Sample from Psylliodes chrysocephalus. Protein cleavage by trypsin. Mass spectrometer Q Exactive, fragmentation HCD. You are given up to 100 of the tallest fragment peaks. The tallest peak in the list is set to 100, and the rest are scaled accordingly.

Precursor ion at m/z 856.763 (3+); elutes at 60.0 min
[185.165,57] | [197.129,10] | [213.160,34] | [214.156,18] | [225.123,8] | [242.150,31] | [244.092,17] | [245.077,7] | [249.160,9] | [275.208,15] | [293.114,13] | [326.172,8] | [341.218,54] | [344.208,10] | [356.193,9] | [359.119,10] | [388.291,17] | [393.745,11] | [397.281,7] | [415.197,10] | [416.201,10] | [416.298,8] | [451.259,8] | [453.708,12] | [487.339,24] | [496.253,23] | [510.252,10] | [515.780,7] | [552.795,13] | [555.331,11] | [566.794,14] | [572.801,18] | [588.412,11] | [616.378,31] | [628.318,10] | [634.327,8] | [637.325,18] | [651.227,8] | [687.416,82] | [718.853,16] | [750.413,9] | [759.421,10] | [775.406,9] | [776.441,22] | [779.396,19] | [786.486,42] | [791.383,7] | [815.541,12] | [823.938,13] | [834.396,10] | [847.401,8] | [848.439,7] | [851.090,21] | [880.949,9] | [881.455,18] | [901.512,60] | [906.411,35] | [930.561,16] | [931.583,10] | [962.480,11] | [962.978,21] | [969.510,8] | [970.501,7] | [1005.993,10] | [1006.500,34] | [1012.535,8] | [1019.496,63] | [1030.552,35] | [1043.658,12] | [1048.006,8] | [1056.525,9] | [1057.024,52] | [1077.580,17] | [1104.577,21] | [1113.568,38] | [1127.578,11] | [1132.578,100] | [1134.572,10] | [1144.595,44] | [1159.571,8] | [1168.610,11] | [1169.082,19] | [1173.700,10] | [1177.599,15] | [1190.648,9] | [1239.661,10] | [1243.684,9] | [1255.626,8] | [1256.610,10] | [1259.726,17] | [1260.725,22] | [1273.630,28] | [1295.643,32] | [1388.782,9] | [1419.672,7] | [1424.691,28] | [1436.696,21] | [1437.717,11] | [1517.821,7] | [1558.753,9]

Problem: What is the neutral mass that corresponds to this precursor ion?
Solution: Mass (neutral) 2567.267 Da, computed as (m/z − 1.00728) × 3.

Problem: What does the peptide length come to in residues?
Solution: Residues: 21.

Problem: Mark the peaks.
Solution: 416.30 [y3], 487.34 [y4], 616.38 [y5], 687.42 [y6], 344.21 [y6²⁺], 786.49 [y7], 393.75 [y7²⁺], 901.51 [y8], 451.26 [y8²⁺], 1030.55 [y9], 515.78 [y9²⁺], 1144.60 [y10], 572.80 [y10²⁺], 1273.63 [y11], 637.33 [y11²⁺], 1436.70 [y12], 718.85 [y12²⁺], 791.38 [b6], 906.41 [b7], 453.71 [b7²⁺], 1019.50 [b8], 510.25 [b8²⁺], 1132.58 [b9], 566.79 [b9²⁺], 1295.64 [b10], 1424.69 [b11], 834.40 [b13²⁺], 1012.54 [y9-H2O], 1127.58 [y10-NH3], 1255.63 [y11-H2O], 1256.61 [y11-NH3], 628.32 [y11-H2O²⁺], 1419.67 [y12-NH3], 880.95 [y15-NH3²⁺], 1104.58 [a9], 851.09 [parent-NH3³⁺], 244.09 [int. EN], 245.08 [int. ED], 293.11 [int. YE], 359.12 [int. NED], 881.46 [y15-NH3²⁺ iso1]

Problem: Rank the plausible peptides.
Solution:
  YGLWRDDILYENEDVAEALKR: 0.99
Probable co-eluting peptide: VLQLTSYDEEQSELDNLTVLKK, 3+, precursor 855.78. Ions: 213.16 [b2], 275.21 [y2], 341.22 [b3], 388.29 [y3], 588.41 [y5], 815.54 [y7], 930.56 [y8], 1259.73 [y11]